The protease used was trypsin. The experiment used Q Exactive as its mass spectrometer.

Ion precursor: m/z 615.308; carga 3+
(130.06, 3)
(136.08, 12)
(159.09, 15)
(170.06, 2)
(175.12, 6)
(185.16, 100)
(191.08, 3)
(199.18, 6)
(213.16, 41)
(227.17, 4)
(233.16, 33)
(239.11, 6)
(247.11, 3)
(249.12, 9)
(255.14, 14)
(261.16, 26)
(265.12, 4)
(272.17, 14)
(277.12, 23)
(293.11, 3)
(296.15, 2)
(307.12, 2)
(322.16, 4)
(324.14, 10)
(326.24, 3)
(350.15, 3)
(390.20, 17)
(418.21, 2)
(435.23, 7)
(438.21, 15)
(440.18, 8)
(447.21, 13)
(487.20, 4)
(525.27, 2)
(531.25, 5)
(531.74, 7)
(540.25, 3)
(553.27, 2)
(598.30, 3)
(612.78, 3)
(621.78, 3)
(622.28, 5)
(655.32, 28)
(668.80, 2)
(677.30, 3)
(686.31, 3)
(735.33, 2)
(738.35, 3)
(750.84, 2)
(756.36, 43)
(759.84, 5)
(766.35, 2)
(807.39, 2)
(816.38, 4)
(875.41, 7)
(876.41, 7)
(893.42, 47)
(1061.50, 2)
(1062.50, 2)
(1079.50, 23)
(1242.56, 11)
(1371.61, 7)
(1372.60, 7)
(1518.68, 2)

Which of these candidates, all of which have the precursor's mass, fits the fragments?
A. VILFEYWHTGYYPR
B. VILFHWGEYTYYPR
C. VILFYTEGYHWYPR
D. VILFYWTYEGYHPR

Answer: A
Matched fragment ions of the b and y series: 19 for A, 11 for B, 10 for C and 9 for D.

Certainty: almost certain, 99%
Fragment matches:
ion	m/z
imm Y	136.08
imm W	159.09
y1	175.12
a2	185.16
int IL-CO	199.18
b2	213.16
int IL	227.17
int LF-CO	233.16
int HT	239.11
int FE-CO	249.12
y2-NH3	255.14
int LF	261.16
int EY-CO	265.12
y2	272.17
int FE	277.12
int EY	293.11
int WH-CO	296.15
int YW-CO	322.16
int WH	324.14
b3	326.24
int YW	350.15
int LFE	390.20
y3-NH3	418.21
y3	435.23
y7-H2O(2+)	438.21
int FEY	440.18
y7(2+)	447.21
int YWH	487.20
y8-H2O(2+)	531.25
y8-NH3(2+)	531.74
y8(2+)	540.25
y4	598.30
y9-H2O(2+)	612.78
y9(2+)	621.78
y9(2+) M+1	622.28
y5	655.32
y10-H2O(2+)	677.30
y10(2+)	686.31
y6-H2O	738.35
y11-H2O(2+)	750.84
y6	756.36
y11(2+)	759.84
y12(2+)	816.38
y7-H2O	875.41
y7-H2O M+1	876.41
y7	893.42
y8-H2O	1061.50
y8-H2O M+1	1062.50
y8	1079.50
y9	1242.56
y10	1371.61
y10 M+1	1372.60
y11	1518.68